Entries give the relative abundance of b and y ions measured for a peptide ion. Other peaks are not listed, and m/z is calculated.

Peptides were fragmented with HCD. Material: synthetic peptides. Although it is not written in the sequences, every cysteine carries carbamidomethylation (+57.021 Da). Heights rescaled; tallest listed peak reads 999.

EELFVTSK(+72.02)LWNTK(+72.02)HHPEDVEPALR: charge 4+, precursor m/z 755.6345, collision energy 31
175.119 199 y1
228.650 9 y4++
259.092 949 b2
288.203 20 y2
359.240 8 y3
372.177 276 b3
456.293 386 y4
500.592 4 y12+++
513.267 229 y9++
519.245 60 b4
581.796 80 y10++
585.336 66 y5
618.313 17 b5
634.315 44 y15+++
650.326 120 y11++
672.010 47 y16+++
684.404 151 y6
710.361 4 b11++
719.361 6 b6
738.715 137 y17+++
750.384 108 y12++
767.726 237 y18+++
799.431 103 y7
800.908 157 y13++
801.408 999 y19+++
806.393 11 b7
812.401 19 b19+++
834.431 534 y20+++
855.415 10 b20+++
857.929 435 y14++
883.454 249 y21+++
921.148 59 y22+++
928.473 38 y8
929.473 28 b14++
949.140 1 b23+++
950.969 785 y15++
1006.509 9 b8
1007.511 484 y16++
1025.526 538 y9
1107.569 115 y17++
1151.085 175 y18++
1162.585 138 y10
1168.563 2 b18++
1201.609 168 y19++
1251.143 23 y20++
1299.644 85 y11
1324.677 5 y21++
1331.145 4 b21++
1419.715 2 b11
1499.760 6 y12
1520.763 1 b12
1720.879 3 b13
1900.930 5 y15

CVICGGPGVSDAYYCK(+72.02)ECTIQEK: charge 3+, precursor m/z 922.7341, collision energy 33
147.113 999 y1
276.155 311 y2
404.214 430 y3
517.298 319 y4
618.346 312 y5
647.264 63 b6
744.317 350 b7
907.419 100 y7
1173.503 119 b12

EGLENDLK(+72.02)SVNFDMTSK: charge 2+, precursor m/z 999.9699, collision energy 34
147.113 166 y1
187.071 314 b2
234.145 184 y2
300.155 198 b3
335.193 350 y3
429.198 94 b4
466.233 425 y4
543.241 38 b5
581.260 350 y5
658.268 85 b6
728.328 260 y6
842.371 540 y7
941.440 267 y8
1028.472 999 y9
1228.588 577 y10
1341.672 173 y11
1456.699 117 y12
1570.742 136 y13

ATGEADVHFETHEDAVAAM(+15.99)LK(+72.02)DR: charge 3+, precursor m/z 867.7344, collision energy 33
173.092 469 b2
175.119 918 y1
290.146 121 y2
359.156 250 b4
391.177 317 b8++
490.262 180 y3
603.346 252 y4
648.286 181 b12++
712.807 234 b13++
722.348 291 y12++
750.381 216 y5
770.321 999 b14++
805.840 472 b15++
821.419 453 y6
892.456 926 y7
979.457 417 y16++
991.524 321 y8
1057.458 159 b10
1062.561 229 y9
1158.506 183 b11
1177.588 415 y10
1306.631 327 y11

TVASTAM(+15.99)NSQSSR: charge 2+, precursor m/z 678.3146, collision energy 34
201.123 758 b2
564.274 645 y5
678.313 706 b7
678.317 706 y6
997.437 629 y9
1084.469 804 y10
1155.506 999 y11